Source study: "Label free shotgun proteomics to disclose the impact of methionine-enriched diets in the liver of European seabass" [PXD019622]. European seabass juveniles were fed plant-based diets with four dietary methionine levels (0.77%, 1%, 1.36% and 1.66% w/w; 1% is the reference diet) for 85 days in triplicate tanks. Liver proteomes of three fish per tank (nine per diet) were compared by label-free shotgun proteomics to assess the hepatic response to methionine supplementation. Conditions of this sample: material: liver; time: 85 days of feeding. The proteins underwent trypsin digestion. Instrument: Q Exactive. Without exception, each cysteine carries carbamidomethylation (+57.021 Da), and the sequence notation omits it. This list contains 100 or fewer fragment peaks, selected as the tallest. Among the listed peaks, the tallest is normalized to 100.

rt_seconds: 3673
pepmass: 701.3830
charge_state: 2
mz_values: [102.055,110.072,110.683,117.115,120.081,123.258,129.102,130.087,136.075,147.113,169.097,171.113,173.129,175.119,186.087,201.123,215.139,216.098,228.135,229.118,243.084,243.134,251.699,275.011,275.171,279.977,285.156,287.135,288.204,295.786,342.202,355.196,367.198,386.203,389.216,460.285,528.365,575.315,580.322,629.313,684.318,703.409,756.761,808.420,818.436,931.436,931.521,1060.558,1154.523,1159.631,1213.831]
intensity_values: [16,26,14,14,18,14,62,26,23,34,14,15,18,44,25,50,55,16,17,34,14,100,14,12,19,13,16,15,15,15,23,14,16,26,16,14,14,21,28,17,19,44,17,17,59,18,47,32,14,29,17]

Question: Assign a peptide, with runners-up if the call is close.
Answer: LEVELDKDTLAR
P(correct): 0.99

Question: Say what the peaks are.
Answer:
102.055 → Imm-E
175.119 → y1
215.139 → a2
243.134 → b2
342.202 → b3
460.285 → y4
575.315 → y5
580.322 → y10++
703.409 → y6
818.436 → y7
931.521 → y8
1060.558 → y9
1159.631 → y10

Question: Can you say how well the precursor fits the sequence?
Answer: The calculated m/z comes out at 701.3828, for an error of +0.2 ppm.